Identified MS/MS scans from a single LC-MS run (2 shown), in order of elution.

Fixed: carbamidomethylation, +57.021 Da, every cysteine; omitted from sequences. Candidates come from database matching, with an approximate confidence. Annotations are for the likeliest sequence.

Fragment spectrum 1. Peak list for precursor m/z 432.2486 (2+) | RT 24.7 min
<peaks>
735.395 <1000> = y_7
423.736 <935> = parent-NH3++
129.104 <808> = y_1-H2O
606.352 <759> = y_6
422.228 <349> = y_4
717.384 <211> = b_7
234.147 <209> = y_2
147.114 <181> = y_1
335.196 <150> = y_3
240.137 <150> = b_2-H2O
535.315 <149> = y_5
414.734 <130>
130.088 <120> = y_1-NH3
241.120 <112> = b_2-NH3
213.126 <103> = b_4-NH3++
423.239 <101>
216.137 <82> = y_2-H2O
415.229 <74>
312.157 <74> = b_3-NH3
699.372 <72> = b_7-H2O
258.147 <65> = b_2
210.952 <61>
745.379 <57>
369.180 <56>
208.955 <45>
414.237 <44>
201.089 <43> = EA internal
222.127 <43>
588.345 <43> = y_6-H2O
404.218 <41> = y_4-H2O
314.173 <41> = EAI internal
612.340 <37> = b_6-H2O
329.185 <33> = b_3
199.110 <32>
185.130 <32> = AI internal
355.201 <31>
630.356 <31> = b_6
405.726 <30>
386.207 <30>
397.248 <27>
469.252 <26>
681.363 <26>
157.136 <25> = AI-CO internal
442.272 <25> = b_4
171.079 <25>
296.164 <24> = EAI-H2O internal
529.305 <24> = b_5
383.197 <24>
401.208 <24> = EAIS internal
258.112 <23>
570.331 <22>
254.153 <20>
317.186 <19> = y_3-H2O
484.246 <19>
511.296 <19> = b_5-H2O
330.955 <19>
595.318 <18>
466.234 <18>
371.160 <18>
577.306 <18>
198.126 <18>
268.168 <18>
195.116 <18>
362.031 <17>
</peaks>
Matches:
1. KEAISTSK (prob. 99%)
Precursor mass error: +7.7 ppm | Taxon: Homo sapiens | Precursor neutral mass: 862.483 Da

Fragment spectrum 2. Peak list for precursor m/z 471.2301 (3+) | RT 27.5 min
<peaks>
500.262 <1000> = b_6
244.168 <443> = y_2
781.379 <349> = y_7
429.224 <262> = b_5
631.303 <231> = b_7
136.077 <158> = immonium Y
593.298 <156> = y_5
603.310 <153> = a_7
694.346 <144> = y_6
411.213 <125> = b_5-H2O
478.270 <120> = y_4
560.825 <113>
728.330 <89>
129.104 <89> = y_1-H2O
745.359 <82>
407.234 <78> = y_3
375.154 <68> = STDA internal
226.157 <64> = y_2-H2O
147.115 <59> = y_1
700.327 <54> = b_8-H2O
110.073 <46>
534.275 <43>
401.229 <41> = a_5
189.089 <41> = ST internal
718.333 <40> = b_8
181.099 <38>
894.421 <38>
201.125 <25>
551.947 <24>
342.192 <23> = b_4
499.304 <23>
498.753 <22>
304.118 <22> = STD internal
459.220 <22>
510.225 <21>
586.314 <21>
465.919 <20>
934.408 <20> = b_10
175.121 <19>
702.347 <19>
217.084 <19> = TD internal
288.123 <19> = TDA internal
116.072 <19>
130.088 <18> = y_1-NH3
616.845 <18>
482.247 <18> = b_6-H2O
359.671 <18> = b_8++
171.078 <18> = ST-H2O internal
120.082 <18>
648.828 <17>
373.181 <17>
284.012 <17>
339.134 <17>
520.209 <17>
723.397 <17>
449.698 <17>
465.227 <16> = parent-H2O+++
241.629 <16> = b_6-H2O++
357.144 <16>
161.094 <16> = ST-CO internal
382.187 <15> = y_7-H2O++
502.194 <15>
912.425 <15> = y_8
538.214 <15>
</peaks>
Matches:
1. RGAGSAMSTDAYPK (prob. 99%)
Precursor mass error: +8.7 ppm | Taxon: Homo sapiens | Precursor neutral mass: 1410.668 Da

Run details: Taxon: Homo sapiens. Fragmentation | HCD.